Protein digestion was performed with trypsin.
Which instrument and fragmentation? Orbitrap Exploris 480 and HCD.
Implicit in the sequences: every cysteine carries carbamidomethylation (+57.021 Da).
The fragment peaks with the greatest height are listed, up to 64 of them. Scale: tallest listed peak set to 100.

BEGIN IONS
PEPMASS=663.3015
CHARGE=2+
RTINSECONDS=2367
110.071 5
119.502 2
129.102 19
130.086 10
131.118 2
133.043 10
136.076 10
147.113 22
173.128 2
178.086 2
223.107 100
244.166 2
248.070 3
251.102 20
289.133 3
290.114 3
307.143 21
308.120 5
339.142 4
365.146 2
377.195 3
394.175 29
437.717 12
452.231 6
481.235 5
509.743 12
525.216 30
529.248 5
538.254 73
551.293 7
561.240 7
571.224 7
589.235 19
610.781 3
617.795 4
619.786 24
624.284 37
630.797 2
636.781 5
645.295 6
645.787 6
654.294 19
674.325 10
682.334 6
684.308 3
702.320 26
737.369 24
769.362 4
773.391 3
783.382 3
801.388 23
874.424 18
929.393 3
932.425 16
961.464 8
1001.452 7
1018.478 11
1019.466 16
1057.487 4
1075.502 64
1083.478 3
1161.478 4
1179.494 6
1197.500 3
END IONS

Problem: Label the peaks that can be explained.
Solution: y1 at 147.113, y2 at 307.143, y3 at 394.175, y4 at 525.216, y5 at 624.284, y6 at 737.369, y7 at 874.424, y7(2+) at 437.717, y8 at 961.464, y8(2+) at 481.235, y9 at 1018.478, y9(2+) at 509.743, y10 at 1075.502, y10(2+) at 538.254, y11(2+) at 619.786, b2 at 251.102, b3 at 308.120, b4 at 365.146, b6 at 589.235, b7 at 702.320, b8 at 801.388, b9 at 932.425, b10 at 1019.466, b11 at 1179.494, y1-H2O at 129.102, y1-NH3 at 130.086, y2-H2O at 289.133, y10-H2O at 1057.487, y10-H2O(2+) at 529.248, y11-H2O(2+) at 610.781, b3-H2O at 290.114, b6-H2O at 571.224, b7-H2O at 684.308, b8-H2O at 783.382, b10-H2O at 1001.452, b11-H2O at 1161.478, a2 at 223.107, a6 at 561.240, a7 at 674.325, a8 at 773.391, precursor-H2O(2+) at 654.294, internal-SC at 248.070, internal-GGSH at 339.142, Imm-H at 110.071, Imm-C(cam) at 133.043, Imm-Y at 136.076

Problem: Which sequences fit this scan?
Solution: SYGGSHIVMSCK
Confidence: confident, 99%

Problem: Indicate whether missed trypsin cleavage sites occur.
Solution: No missed cleavages.

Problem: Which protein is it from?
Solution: Propionyl-CoA carboxylase beta chain (BT_1686, Q8A739, Bacteroides thetaiotaomicron), residues 404 to 415 (not unique: other genes encoding it, 5).